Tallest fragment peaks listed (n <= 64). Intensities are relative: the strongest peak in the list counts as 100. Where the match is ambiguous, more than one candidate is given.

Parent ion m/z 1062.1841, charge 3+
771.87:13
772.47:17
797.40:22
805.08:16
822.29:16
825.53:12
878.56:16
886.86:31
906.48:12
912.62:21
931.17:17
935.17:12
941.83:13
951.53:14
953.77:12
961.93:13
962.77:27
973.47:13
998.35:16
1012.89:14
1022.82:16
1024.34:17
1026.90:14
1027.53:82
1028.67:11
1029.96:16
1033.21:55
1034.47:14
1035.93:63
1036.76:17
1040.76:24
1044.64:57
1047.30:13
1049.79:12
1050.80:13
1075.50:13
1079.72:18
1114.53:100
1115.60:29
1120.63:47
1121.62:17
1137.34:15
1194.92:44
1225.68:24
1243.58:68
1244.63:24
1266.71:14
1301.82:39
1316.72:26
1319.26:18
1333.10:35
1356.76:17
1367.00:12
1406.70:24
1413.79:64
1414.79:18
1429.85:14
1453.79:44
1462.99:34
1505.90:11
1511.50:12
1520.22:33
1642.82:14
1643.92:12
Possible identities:
1. GKEDLQTNSFPVLLTQGLESN[Deamidated]DFEM[Oxidation]LNK | strong
Mods: deamidation on N21 and oxidation on M25 | Formula: C138H218N34O50S | Precursor mass error: +0.7 ppm | Bond coverage: 15 of 27 | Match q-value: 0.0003
Ions assigned:
* 772.47 = b7+
* 797.40 = y6+
* 822.29 = y14++ or b15++
* 878.56 = y15++
* 886.86 = b16++
* 912.62 = y7+
* 935.17 = y16++
* 962.77 = b18-H2O++
* 973.47 = b9+
* 1027.53 = y8+
* 1028.67 = y8+ iso1
* 1033.21 = y18++
* 1035.93 = b19++
* 1079.72 = b20++
* 1114.53 = y9+
* 1115.60 = y9+ iso1
* 1120.63 = b10+
* 1121.62 = b10+ iso1
* 1137.34 = b21++
* 1194.92 = b22++
* 1243.58 = y10+
* 1244.63 = y10+ iso1
* 1316.72 = b12+
* 1333.10 = b24++
* 1356.76 = y11+
* 1413.79 = y12+
* 1414.79 = y12+ iso1
* 1429.85 = b13+
* 1453.79 = b26-H2O++
* 1462.99 = b26++
* 1642.82 = y14+

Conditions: Sample organism: Homo sapiens. The sample: strain: HEK293T; material: cells; treatment: bait: MALAT1-targeting guide RNA; method: CARPID proximity labelling, LC-MS/MS. Cleaved with trypsin. Expect fragment mass errors of up to 0.5 m/z.